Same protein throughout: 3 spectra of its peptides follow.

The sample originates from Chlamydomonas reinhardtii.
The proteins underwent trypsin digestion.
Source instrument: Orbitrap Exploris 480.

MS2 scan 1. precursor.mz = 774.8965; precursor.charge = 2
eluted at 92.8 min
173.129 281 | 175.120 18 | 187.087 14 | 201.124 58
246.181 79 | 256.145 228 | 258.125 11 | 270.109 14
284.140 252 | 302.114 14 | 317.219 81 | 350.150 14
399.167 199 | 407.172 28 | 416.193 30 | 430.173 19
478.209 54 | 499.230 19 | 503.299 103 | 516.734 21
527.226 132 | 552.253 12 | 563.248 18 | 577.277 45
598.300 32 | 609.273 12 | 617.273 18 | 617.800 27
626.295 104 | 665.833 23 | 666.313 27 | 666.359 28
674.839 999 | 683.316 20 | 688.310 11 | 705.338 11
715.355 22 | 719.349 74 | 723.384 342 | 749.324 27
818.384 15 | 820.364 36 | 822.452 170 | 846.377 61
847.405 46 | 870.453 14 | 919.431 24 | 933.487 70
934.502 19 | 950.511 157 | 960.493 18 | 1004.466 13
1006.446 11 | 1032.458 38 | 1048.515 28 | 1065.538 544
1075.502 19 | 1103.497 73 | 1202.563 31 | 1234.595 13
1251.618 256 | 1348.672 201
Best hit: SLPWDQVGYWAVK - near certain
Interpreted peaks: 173.129 a2; 201.124 b2; 246.181 y2; 256.145 internal-PW-CO; 258.125 internal-WA; 284.140 internal-PW; 302.114 internal-WD; 317.219 y3; 350.150 internal-YW; 399.167 internal-PWD; 407.172 internal-GYW; 430.173 internal-WDQ; 478.209 internal-GYWA; 503.299 y4; 527.226 internal-PWDQ; 617.800 y10-NH3++; 626.295 internal-PWDQV; 665.833 y11-H2O++; 666.359 y5; 674.839 y11++; 683.316 internal-PWDQVG; 723.384 y6; 822.452 y7; 933.487 y8-NH3; 950.511 y8; 1048.515 y9-NH3; 1065.538 y9; 1234.595 y10-NH3; 1251.618 y10; 1348.672 y11

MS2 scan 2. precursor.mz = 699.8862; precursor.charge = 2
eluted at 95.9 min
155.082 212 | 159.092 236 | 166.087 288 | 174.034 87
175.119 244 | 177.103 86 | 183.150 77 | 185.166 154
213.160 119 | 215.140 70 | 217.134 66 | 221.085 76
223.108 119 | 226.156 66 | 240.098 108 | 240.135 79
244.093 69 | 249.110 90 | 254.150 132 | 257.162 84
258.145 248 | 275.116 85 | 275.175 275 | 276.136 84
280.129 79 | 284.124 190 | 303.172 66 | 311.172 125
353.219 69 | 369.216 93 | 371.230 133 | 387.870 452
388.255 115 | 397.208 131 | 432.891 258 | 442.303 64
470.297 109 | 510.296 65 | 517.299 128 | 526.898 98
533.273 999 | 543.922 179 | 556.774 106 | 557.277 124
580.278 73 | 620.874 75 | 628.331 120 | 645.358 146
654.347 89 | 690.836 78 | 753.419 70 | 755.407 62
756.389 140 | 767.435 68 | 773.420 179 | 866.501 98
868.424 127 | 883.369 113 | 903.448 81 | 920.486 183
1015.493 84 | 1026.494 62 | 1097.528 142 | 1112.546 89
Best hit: IVTGVPDAIPGVGGF - near certain
Interpreted peaks: 166.087 y1; 185.166 a2; 213.160 b2; 223.108 y2; 240.135 internal-VTG-H2O; 254.150 internal-GVP; 258.145 internal-VTG; 280.129 y3; 284.124 internal-PDA; 311.172 internal-PGVG; 353.219 b4-H2O; 371.230 b4; 397.208 internal-PDAI; 442.303 a5; 470.297 b5; 533.273 y6; 753.419 b8; 866.501 b9

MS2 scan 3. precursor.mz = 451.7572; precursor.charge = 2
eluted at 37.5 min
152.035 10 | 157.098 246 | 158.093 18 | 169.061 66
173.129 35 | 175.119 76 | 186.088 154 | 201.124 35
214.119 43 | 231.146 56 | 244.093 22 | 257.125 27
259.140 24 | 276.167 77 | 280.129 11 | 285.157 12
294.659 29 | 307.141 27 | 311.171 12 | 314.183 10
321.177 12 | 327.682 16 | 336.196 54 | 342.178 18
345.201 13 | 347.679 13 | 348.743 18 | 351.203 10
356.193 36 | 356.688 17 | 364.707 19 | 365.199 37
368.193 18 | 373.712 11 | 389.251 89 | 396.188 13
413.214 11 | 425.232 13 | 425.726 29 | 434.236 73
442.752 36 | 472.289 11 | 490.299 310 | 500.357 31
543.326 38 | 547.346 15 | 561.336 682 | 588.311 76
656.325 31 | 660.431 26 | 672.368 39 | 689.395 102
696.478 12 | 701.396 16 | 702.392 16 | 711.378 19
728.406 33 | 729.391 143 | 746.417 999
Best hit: GVGQATLTR - near certain
Interpreted peaks: 157.098 b2; 158.093 y1-NH3; 175.119 y1; 186.088 internal-GQ; 214.119 b3; 257.125 internal-GQA; 259.140 y2-NH3; 276.167 y2; 285.157 internal-VGQ; 314.183 a4; 336.196 y6-H2O++; 342.178 b4; 345.201 y6++; 356.193 internal-VGQA; 364.707 y7-H2O++; 365.199 y7-NH3++; 373.712 y7++; 389.251 y3; 396.188 b5-NH3; 413.214 b5; 442.752 precursor-H2O++; 472.289 y4-H2O; 490.299 y4; 543.326 y5-H2O; 561.336 y5; 672.368 y6-NH3; 689.395 y6; 729.391 y7-NH3; 746.417 y7

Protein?
Cytochrome b6 (petB, Q00471).

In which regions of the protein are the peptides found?
SLPWDQVGYWAVK (137-149), IVTGVPDAIPGVGGF (150-164), GVGQATLTR (174-182).

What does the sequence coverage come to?
37 of 215 residues (17%).